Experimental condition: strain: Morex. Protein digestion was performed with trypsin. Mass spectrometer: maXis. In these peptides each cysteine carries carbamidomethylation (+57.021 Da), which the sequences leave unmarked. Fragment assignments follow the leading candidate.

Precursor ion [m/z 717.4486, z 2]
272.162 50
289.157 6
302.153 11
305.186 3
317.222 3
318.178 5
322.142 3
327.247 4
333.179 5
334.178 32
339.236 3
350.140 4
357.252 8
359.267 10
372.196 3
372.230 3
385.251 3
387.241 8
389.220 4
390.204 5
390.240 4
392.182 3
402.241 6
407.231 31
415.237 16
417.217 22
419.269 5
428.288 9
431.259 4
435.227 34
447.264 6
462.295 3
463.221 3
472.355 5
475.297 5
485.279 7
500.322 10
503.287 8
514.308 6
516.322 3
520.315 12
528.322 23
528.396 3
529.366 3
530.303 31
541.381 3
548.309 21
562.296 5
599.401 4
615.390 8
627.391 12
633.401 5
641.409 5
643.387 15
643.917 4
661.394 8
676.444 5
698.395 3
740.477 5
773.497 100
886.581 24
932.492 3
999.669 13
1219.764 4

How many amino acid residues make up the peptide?
The peptide has 13 residues.

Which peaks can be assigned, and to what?
359.267	y3
472.355	y4
676.444	y6
773.497	y7
886.581	y8
999.669	y9
1219.764	y11
272.162	b3
435.227	b4
548.309	b5
661.394	b6
417.217	b4-H2O
530.303	b5-H2O
643.387	b6-H2O
407.231	a4
520.315	a5
633.401	a6
302.153	internal PGF
334.178	internal LGY
390.240	internal YLL
415.237	internal LPGF
447.264	internal LGYL
528.322	internal PGFIL
627.391	internal PGFILV

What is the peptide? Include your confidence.
1. TLGYLLPGFILVK (confidence 99%)

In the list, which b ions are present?
b3, b4, b5 and b6.

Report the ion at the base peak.
At m/z 773.497: y7, corresponding to the last 7 residues (PGFILVK), charge 1+.

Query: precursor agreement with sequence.
Using the theoretical m/z of 717.4420, one obtains an error of +9.3 ppm.

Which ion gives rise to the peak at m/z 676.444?
m/z 676.444 is y6: the last 6 residues (GFILVK), charge 1+.